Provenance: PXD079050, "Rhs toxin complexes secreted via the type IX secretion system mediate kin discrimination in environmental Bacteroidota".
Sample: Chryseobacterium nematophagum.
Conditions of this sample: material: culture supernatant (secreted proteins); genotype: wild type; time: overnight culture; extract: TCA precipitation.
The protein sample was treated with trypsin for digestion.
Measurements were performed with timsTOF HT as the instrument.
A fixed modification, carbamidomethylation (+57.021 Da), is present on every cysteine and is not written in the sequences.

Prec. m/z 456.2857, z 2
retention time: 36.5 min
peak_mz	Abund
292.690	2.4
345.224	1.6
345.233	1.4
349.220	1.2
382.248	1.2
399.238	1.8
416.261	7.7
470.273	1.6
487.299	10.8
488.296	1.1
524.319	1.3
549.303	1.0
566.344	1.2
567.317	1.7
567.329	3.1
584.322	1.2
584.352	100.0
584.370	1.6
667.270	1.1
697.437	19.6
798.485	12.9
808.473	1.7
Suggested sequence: LTLPAAGLR (prob. 99%)
Formula: C41H74N12O11
Monoisotopic mass: 910.5600 Da
Mass error: -3.5 ppm
Intensity explained: 90%
Protein match: Uncharacterized protein (D1632_15980, A0A3M7L8X8)
Location: 596-604
Species: Chryseobacterium nematophagum
Precursor neutral mass: 910.557 Da
Stretches of unproven order: G7-R9
Fragment assignments: y(3) at 345.224, y(7)++ at 349.220, y(4)-NH3 at 399.238, y(4) at 416.261, y(5)-NH3 at 470.273, y(5) at 487.299, y(6)-NH3 at 567.329, y(6) at 584.352, y(7) at 697.437, y(8) at 798.485